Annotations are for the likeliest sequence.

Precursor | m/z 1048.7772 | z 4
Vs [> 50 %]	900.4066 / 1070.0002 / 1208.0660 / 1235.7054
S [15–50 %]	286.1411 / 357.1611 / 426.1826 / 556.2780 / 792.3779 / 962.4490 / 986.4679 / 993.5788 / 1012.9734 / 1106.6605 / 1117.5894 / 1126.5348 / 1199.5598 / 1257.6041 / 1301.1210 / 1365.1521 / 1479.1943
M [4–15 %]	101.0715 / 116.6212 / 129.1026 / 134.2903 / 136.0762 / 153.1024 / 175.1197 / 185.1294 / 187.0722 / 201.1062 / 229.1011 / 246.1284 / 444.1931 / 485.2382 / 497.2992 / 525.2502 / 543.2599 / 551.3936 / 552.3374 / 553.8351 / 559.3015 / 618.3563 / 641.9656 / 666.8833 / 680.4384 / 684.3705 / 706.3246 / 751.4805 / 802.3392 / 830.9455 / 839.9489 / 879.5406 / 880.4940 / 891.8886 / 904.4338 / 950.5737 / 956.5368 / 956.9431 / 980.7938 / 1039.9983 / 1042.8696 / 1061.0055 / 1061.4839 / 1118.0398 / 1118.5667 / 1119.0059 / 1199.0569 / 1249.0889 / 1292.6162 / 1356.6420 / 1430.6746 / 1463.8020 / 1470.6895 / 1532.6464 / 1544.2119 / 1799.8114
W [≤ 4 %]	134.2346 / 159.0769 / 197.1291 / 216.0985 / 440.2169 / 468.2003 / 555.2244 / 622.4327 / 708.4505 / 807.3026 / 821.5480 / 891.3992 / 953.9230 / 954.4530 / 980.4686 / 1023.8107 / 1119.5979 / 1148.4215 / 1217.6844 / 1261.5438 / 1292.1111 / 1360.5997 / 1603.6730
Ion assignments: 101.0715 = Imm-Q | 136.0762 = Imm-Y | 159.0769 = a2 | 175.1197 = y1 | 187.0722 = b2 | 197.1291 = internal-PV | 201.1062 = internal-PM-CO | 216.0985 = internal-QS | 229.1011 = internal-PM | 286.1411 = b3 | 357.1611 = internal-PMQ | 444.1931 = internal-PMQS | 485.2382 = b5 | 543.2599 = internal-PMQSV | 553.8351 = b11 2+ | 556.2780 = b6 | 618.3563 = b12 2+ | 641.9656 = y16 3+ | 666.8833 = b13 2+ | 684.3705 = b7 | 706.3246 = internal-PMQSVY | 792.3779 = y13 2+ | 830.9455 = b16-H2O 2+ | 839.9489 = b16 2+ | 880.4940 = b9 | 962.4490 = y16 2+ | 986.4679 = y25 3+ | 993.5788 = b10 | 1012.9734 = y17 2+ | 1061.4839 = y18-NH3 2+ | 1070.0002 = y18 2+ | 1106.6605 = b11 | 1117.5894 = y9 | 1126.5348 = y19 2+ | 1199.0569 = y20-H2O 2+ | 1199.5598 = y20-NH3 2+ | 1208.0660 = y20 2+ | 1217.6844 = b12-H2O | 1235.7054 = b12 | 1249.0889 = y21-NH3 2+ | 1257.6041 = y21 2+ | 1292.1111 = y22-H2O 2+ | 1292.6162 = y22-NH3 2+ | 1301.1210 = y22 2+ | 1356.6420 = y23-NH3 2+ | 1365.1521 = y23 2+ | 1430.6746 = y24 2+ | 1463.8020 = b14 | 1470.6895 = y25-NH3 2+ | 1479.1943 = y25 2+
Putative peptide: DAVAQAKPVLLEPMQSVYINTPQDYMGDGMKEINNRR
Conf.: firm, 99%
Mods: none | Monoisotopic mass: 4191.0551 Da | Error: +5.9 ppm | Matched intensity: 70% | Bonds covered: 21 of 36 | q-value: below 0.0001 | From protein: Elongation factor 2 (fusA, Q6LXI2) | Location: 619-655 | Species: Methanococcus maripaludis | Precursor neutral mass: 4191.080 Da

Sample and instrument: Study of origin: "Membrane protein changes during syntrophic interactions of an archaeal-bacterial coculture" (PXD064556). Organisms in this study: Nitratidesulfovibrio vulgaris str. Hildenborough and Methanococcus maripaludis S2. The sample: material: whole cells; medium: CCMA medium, anaerobic, 37 °C; time: stationary phase. Proteins were subjected to digestion with trypsin. The fragmentation method was HCD, and the measurements were made on Orbitrap Exploris 480.